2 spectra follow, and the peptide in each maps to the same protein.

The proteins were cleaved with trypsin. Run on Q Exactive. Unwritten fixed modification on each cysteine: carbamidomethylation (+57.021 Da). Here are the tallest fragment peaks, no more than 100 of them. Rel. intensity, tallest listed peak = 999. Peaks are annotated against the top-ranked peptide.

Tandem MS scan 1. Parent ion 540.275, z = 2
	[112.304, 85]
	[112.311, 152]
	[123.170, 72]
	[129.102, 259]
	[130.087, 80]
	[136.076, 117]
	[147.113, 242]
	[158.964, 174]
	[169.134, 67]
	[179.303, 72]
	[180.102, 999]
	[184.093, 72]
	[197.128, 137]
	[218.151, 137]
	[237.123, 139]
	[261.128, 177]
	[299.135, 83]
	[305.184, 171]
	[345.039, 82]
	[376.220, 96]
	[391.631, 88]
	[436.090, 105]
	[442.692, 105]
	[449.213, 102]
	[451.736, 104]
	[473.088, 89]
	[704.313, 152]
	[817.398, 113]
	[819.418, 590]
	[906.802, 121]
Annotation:
- y9, 819.418
- y1-H2O, 129.102
- y1, 147.113
- b2, 261.128
- y3, 305.184
- y2, 218.151
- b2-CH4SO, 197.128
- y4, 376.220
- y1-NH3, 130.087
Ranked matches:
1) IM[Oxidation]GVEASASAK (99%)

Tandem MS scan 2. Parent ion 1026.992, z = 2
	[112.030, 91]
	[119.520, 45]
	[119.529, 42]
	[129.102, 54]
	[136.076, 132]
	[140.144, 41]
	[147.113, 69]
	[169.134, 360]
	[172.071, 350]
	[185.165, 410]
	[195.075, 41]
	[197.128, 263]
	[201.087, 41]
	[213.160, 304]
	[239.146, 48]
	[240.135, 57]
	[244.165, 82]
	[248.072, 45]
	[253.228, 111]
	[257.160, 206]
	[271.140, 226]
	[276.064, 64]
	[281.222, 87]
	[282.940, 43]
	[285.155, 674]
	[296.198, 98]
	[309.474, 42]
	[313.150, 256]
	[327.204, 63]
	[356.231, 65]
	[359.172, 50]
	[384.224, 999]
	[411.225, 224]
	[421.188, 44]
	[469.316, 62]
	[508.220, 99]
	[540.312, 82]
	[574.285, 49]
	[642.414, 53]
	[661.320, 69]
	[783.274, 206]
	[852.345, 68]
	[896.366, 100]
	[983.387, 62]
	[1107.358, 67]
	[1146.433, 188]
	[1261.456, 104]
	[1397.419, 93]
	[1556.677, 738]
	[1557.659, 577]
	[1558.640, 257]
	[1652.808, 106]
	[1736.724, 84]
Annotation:
- b4, 384.224
- y13, 1556.677
- internal ING, 285.155
- a2, 185.165
- b2, 213.160
- internal PVVD, 411.225
- y6, 783.274
- imm. Y, 136.076
- y7, 896.366
- y4, 508.220
- internal PVV, 296.198
- internal PVVDYS, 661.320
- y1, 147.113
- a4, 356.231
- b3, 327.204
- y8, 983.387
- y1-H2O, 129.102
- internal PVVDY, 574.285
- y3, 421.188
Ranked matches:
1) VINGIPVVDYSLCDSCNK (99%)

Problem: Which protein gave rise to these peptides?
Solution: Ion-translocating oxidoreductase complex subunit B (rnfB, S5ZVM8, Treponema pedis).

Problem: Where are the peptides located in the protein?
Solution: IMGVEASASAK (90-100), VINGIPVVDYSLCDSCNK (237-254).

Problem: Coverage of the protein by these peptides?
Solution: Out of 285 residues, 29; that is 10%.